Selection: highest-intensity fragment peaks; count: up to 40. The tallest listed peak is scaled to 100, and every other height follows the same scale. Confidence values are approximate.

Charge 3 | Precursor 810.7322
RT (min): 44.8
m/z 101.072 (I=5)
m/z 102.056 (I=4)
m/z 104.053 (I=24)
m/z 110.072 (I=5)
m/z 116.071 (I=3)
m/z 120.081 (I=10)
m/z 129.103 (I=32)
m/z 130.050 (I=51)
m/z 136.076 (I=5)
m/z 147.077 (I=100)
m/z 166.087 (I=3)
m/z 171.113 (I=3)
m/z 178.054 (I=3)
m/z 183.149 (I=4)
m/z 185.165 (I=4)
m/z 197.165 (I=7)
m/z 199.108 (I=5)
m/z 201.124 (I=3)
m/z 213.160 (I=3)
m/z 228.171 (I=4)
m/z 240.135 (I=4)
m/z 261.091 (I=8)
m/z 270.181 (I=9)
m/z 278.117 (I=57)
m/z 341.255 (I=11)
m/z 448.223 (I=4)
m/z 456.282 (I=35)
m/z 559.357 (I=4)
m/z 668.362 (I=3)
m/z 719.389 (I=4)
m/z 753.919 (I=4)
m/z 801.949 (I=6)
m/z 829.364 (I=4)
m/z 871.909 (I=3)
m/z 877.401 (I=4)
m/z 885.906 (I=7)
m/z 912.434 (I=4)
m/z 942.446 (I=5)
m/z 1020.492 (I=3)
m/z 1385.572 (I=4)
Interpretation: KVIDPDEDDDENKGSIIVGLMQ
Match probability: 0.99
Modifications: none | Precursor error: +4.8 ppm | Share of listed intensity explained: 78% | Cleavages seen: 13 of 21 | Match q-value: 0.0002
Ions assigned:
m/z 101.072 (I=5) [immonium Q]
m/z 102.056 (I=4) [immonium E]
m/z 104.053 (I=24) [immonium M]
m/z 110.072 (I=5) [unassigned]
m/z 116.071 (I=3) [unassigned]
m/z 120.081 (I=10) [unassigned]
m/z 129.103 (I=32) [unassigned]
m/z 130.050 (I=51) [y1-17]
m/z 136.076 (I=5) [unassigned]
m/z 147.077 (I=100) [y1]
m/z 166.087 (I=3) [unassigned]
m/z 171.113 (I=3) [internal GL]
m/z 178.054 (I=3) [unassigned]
m/z 183.149 (I=4) [unassigned]
m/z 185.165 (I=4) [internal VI-28]
m/z 197.165 (I=7) [unassigned]
m/z 199.108 (I=5) [unassigned]
m/z 201.124 (I=3) [internal SI]
m/z 213.160 (I=3) [internal VI]
m/z 228.171 (I=4) [b2]
m/z 240.135 (I=4) [unassigned]
m/z 261.091 (I=8) [y2-17]
m/z 270.181 (I=9) [internal IVG]
m/z 278.117 (I=57) [y2]
m/z 341.255 (I=11) [b3]
m/z 448.223 (I=4) [y4]
m/z 456.282 (I=35) [b4]
m/z 559.357 (I=4) [unassigned]
m/z 668.362 (I=3) [b6]
m/z 719.389 (I=4) [unassigned]
m/z 753.919 (I=4) [unassigned]
m/z 801.949 (I=6) [unassigned]
m/z 829.364 (I=4) [b15(2+)]
m/z 871.909 (I=3) [unassigned]
m/z 877.401 (I=4) [b16-17(2+)]
m/z 885.906 (I=7) [b16(2+)]
m/z 912.434 (I=4) [b8]
m/z 942.446 (I=5) [b17(2+)]
m/z 1020.492 (I=3) [b19(2+)]
m/z 1385.572 (I=4) [b12]

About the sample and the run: Organism(s): Macrostomum lignano. Recorded for this sample: strain: DV1; material: tail tissue; extract: deglycosylated. Digested with Lys-N. Acquired on Q Exactive with HCD.